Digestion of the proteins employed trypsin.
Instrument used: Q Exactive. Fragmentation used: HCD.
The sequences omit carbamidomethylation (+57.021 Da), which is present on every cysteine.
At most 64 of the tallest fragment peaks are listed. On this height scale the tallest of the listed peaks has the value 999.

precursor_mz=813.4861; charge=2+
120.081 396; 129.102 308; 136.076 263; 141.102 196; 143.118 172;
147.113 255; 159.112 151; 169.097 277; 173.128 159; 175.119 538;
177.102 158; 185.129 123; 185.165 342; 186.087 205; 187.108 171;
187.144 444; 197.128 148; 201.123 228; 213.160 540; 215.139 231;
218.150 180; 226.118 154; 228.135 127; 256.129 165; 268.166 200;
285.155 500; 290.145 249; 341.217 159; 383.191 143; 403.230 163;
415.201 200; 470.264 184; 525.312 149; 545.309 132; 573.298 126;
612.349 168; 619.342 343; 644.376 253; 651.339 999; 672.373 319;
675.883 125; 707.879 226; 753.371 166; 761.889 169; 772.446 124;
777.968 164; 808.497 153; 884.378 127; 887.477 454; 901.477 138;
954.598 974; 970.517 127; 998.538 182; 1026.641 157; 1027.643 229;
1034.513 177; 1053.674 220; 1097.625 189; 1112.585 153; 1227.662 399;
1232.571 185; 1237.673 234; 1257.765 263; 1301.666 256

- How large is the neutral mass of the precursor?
  1624.958 Da; that is (m/z − 1.00728) times 2.

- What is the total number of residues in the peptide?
  It has 16 residues.

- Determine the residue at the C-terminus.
  Lysine (K).

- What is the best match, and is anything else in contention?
  APSLGFVPLKGDILAK
Match probability: 0.99

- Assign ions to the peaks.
  imm(F) at 120.08; y1-H2O at 129.10; a2 at 141.10; y1 at 147.11; b2 at 169.10; y2-NH3 at 201.12; y2 at 218.15; a3 at 228.14; b3 at 256.13; b11-H2O 2+ at 525.31; a6 at 545.31; b6 at 573.30; a7 at 644.38; b7 at 672.37; y15 2+ at 777.97; y9 at 954.60; y10 at 1053.67; y12 at 1257.77